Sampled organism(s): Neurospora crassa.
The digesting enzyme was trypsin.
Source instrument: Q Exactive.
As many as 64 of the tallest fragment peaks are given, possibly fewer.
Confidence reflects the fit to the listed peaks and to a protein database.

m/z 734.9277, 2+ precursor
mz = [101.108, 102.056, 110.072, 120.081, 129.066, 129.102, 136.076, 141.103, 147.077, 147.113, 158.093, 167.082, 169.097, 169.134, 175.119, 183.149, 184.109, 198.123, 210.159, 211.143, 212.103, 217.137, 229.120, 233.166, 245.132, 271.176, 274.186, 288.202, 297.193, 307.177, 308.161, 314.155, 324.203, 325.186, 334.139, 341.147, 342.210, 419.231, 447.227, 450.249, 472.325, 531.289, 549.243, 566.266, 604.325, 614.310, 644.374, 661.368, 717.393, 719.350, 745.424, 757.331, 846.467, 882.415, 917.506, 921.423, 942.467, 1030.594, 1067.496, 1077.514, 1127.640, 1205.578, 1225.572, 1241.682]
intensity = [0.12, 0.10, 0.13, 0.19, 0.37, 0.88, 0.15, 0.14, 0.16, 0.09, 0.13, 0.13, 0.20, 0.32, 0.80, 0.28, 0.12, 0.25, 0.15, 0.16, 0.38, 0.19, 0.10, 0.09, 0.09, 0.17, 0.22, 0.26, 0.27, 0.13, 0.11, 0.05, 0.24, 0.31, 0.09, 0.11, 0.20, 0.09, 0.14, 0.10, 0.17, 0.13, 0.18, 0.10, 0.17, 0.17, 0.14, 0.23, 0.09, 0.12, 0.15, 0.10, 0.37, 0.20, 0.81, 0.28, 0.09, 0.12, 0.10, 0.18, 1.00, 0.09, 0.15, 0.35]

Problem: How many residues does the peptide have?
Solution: 14 residues.

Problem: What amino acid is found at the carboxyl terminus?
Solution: Arginine (R)

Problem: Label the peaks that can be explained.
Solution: 175.119 [y1 +R]; 531.289 [y5]; 644.374 [y6 +L]; 745.424 [y7 +T]; 846.467 [y8 +T]; 917.506 [y9 +A]; 1030.594 [y10 +I]; 1127.640 [y11 +P]; 1241.682 [y12 +N]; 342.210 [b3 +KVN]; 158.093 [y1-NH3]; 450.249 [y9-H2O++]; 210.159 [b2-H2O]; 211.143 [b2-NH3]; 324.203 [b3-H2O]; 325.186 [b3-NH3]; 101.108 [a1]; 102.056 [imm(E)]

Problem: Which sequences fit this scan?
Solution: KVNPIATTLVAGER
Confidence: 0.99